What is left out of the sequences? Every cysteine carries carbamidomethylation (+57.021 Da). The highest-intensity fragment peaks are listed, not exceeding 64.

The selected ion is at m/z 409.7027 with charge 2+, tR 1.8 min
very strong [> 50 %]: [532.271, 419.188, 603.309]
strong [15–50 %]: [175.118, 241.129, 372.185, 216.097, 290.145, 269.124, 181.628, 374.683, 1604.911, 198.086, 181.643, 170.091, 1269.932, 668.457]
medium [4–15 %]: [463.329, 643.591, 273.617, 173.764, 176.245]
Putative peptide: GGTAIEDR 99%
Chemical formula: C32H55N11O14
Calculated monoisotopic mass: 817.3930 Da
Precursor error: -2.6 ppm
Intensity explained: 62%
Bonds covered: 5 of 7
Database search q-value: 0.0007
Termini: one end was not made by the enzyme
Residues the ladder does not order: G1-T3
Matched peaks: 532.271 (y4) | 419.188 (y3) | 603.309 (y5) | 175.118 (y1) | 372.185 (y7-H2O^2+) | 216.097 (b3) | 290.145 (y2) | 269.124 (b4-H2O) | 198.086 (b3-H2O)

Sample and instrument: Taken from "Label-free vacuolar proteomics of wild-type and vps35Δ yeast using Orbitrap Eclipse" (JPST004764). Taxonomy: Saccharomyces cerevisiae. Conditions of this sample: strain: BY4741; material: isolated vacuoles; genotype: vps35 deletion; time: stationary phase. Digestion: trypsin. How were the spectra acquired? On Orbitrap Eclipse, using HCD.